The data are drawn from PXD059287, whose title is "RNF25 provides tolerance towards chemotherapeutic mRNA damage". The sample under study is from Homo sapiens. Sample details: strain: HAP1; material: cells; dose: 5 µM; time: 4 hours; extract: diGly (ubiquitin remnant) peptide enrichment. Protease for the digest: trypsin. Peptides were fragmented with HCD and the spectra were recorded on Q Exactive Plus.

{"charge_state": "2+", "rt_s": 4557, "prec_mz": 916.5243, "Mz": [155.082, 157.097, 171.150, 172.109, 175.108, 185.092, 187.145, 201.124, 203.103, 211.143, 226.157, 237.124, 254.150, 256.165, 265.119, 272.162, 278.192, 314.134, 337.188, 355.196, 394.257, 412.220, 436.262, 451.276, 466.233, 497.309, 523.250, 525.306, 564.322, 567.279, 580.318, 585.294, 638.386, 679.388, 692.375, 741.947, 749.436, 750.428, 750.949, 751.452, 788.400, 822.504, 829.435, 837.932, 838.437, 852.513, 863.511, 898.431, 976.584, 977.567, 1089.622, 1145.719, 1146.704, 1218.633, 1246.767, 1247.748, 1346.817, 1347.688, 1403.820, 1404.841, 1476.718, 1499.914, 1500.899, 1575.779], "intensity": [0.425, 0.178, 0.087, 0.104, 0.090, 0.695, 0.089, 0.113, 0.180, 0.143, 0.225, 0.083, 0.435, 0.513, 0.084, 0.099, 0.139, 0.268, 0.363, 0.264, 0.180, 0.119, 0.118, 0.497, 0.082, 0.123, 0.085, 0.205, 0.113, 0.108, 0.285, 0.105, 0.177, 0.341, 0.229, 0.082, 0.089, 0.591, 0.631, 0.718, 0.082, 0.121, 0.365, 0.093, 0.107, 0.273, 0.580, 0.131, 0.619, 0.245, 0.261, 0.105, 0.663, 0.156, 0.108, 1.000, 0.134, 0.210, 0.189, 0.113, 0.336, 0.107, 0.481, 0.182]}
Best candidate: TTEPGVTGLLLAVEGPAAK[Label:13C(6)15N(2)], 0.90
Mods: a heavy SILAC label on K19
Molecular formula: C75[13C]6H138N18[15N]2O27
Monoisotopic mass: 1831.0182 Da
Mass error: +8.6 ppm
Explained intensity: 64%
From protein: Protein RRP5 homolog (PDCD11, Q14690)
Order not shown by the fragments: G8-L9, P16-K19
Identified fragments: 1247.748 (y13); 751.452 (y16²⁺ iso1); 185.092 (b2-H2O); 1146.704 (y12); 750.949 (y16²⁺); 976.584 (y10); 750.428 (y8); 863.511 (y9); 451.276 (y5); 1500.899 (y16); 254.150 (PGV internal); 155.082 (PG internal); 679.388 (y7); 580.318 (y6); 314.134 (b3-H2O); 355.196 (PGVT internal); 525.306 (PGVTGL internal); 1403.820 (y15); 394.257 (y4); 203.103 (b2); 157.097 (GV internal); 1346.817 (y14); 412.220 (PGVTG internal); 201.124 (VT internal); 567.279 (b6-H2O); 838.437 (b9-H2O); 585.294 (b6); 272.162 (TGL internal); 175.108 (a2); 741.947 (y16-H2O²⁺)